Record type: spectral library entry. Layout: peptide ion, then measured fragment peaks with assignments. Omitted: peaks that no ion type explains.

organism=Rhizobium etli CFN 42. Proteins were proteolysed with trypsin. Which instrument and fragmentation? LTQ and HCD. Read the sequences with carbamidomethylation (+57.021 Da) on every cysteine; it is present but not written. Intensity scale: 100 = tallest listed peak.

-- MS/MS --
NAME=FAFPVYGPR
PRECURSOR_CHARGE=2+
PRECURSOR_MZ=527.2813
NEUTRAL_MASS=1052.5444
M/Z | I | label
:-: | :-: | :-:
120.081 | 57.5 | Imm-F
136.076 | 4.4 | Imm-Y
169.134 | 8.9 | int(PV-CO)
175.120 | 13.8 | y1+
191.119 | 23.8 | a2+
197.130 | 7.5 | int(PV)
217.135 | 3.5 | int(FP-CO)
219.114 | 33.5 | b2+
245.129 | 3.7 | int(FP)
329.195 | 6.4 | y3+
344.694 | 33.9 | y6++
366.182 | 2.8 | b3+
418.229 | 8.7 | y7++
492.259 | 22.7 | y4+
591.328 | 11.6 | y5+
688.380 | 100.0 | y6+
835.449 | 27.9 | y7+
906.482 | 9.4 | y8+
Probability: 0.99

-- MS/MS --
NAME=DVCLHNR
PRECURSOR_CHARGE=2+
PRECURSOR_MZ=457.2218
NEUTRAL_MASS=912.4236
M/Z | I | label
:-: | :-: | :-:
110.072 | 11.9 | Imm-H
112.087 | 2.0 | Imm-R-NH3
133.044 | 28.0 | Imm-C(cam)
175.120 | 17.8 | y1+
187.109 | 99.9 | a2+
215.104 | 12.3 | b2+
246.128 | 11.5 | int(CL-CO)
260.108 | 2.8 | int(VC)
270.157 | 4.1 | y4++
272.137 | 4.4 | y2-NH3+
274.123 | 2.3 | int(CL)
289.163 | 20.0 | y2+
341.659 | 11.7 | y5-NH3++
347.140 | 2.1 | a3+
350.173 | 35.9 | y5++
375.135 | 16.4 | b3+
399.708 | 8.5 | y6++
409.196 | 6.7 | y3-NH3+
411.182 | 4.0 | int(CLH)
426.223 | 56.5 | y3+
448.708 | 2.8 | precursor-NH3++
522.278 | 3.7 | y4-NH3+
539.307 | 48.1 | y4+
597.285 | 1.9 | a5+
625.277 | 2.0 | b5+
682.312 | 8.9 | y5-NH3+
699.339 | 100.0 | y5+
Probability: 0.99

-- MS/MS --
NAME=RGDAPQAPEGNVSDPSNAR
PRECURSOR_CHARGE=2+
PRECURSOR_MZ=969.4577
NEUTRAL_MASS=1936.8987
M/Z | I | label
:-: | :-: | :-:
175.120 | 3.6 | y1+
312.132 | 1.1 | b3-NH3+
329.158 | 18.1 | b3+
400.196 | 3.6 | b4+
526.276 | 2.0 | y5-H2O+
527.259 | 3.9 | y5-NH3+
544.286 | 100.0 | y5+
625.310 | 1.4 | b6+
668.350 | 1.3 | a7+
696.346 | 3.3 | b7+
922.442 | 4.6 | b9+
960.455 | 2.6 | precursor-H2O++
960.949 | 13.7 | precursor-NH3++
1016.479 | 3.6 | y10+
1192.577 | 1.0 | b12+
1242.576 | 2.6 | y12+
1279.610 | 1.1 | b13+
1376.620 | 1.2 | b14-H2O+
1377.610 | 7.6 | b14-NH3+
1394.636 | 73.4 | b14+
1538.724 | 1.7 | y15+
1609.763 | 7.1 | y16+
Probability: 0.99

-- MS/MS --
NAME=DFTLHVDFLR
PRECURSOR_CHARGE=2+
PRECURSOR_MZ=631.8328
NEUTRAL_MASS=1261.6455
M/Z | I | label
:-: | :-: | :-:
110.072 | 13.7 | Imm-H
120.082 | 11.9 | Imm-F
175.120 | 21.0 | y1+
235.109 | 41.0 | a2+
237.136 | 4.2 | int(HV)
251.152 | 4.9 | int(LH)
263.104 | 25.6 | b2+
346.142 | 28.0 | b3-H2O+
352.200 | 5.0 | int(TLH)
364.152 | 31.0 | b3+
393.719 | 56.1 | y6++
435.274 | 27.1 | y3+
450.261 | 14.9 | y7++
459.227 | 7.0 | b4-H2O+
491.780 | 4.9 | y8-H2O++
500.785 | 18.3 | y8++
550.302 | 30.6 | y4+
574.319 | 20.1 | y9++
586.300 | 11.1 | a5+
614.293 | 12.7 | b5+
622.822 | 9.5 | precursor-H2O++
649.371 | 62.0 | y5+
713.366 | 5.9 | b6+
786.430 | 100.0 | y6+
828.392 | 6.2 | b7+
899.515 | 34.2 | y7+
1000.564 | 28.2 | y8+
Probability: 0.99

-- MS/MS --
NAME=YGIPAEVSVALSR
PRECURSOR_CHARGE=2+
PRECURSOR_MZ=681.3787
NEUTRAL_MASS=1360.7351
M/Z | I | label
:-: | :-: | :-:
136.077 | 6.5 | Imm-Y
175.120 | 16.1 | y1+
221.093 | 15.2 | b2+
262.152 | 3.0 | y2+
298.141 | 21.4 | int(PAE)
375.236 | 3.7 | y3+
397.210 | 8.9 | int(PAEV)
446.274 | 9.5 | y4+
514.793 | 32.3 | y10++
545.343 | 6.0 | y5+
632.376 | 30.9 | y6+
731.445 | 23.0 | y7+
860.487 | 35.5 | y8+
931.525 | 32.7 | y9+
1028.578 | 100.0 | y10+
Probability: 0.99

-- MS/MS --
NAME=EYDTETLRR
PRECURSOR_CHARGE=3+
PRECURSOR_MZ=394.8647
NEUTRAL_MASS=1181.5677
M/Z | I | label
:-: | :-: | :-:
112.088 | 4.6 | Imm-R-NH3
136.077 | 58.7 | Imm-Y
158.093 | 4.8 | y1-NH3+
175.120 | 39.9 | y1+
187.145 | 5.2 | int(TL-CO)
189.088 | 9.3 | int(DT-CO)
197.130 | 4.9 | int(TL-H2O)
199.072 | 4.2 | int(DT-H2O)
203.103 | 5.9 | int(TE-CO)
215.140 | 4.1 | int(TL)
217.083 | 5.2 | int(DT)
222.657 | 3.1 | y3++
231.099 | 4.7 | int(TE)
265.120 | 10.1 | a2+
273.181 | 20.5 | y4++
275.104 | 9.4 | b2-H2O+
314.197 | 3.7 | y2-NH3+
328.697 | 7.1 | y5-H2O++
337.703 | 17.4 | y5++
371.242 | 4.5 | int(TLR)
379.222 | 5.5 | y6-H2O++
388.227 | 86.4 | y6++
427.280 | 5.8 | y3-NH3+
436.735 | 26.8 | y7-H2O++
445.740 | 100.0 | y7++
527.272 | 8.3 | y8++
528.327 | 16.5 | y4-NH3+
545.355 | 3.6 | y4+
657.371 | 11.5 | y5-NH3+
Probability: 0.99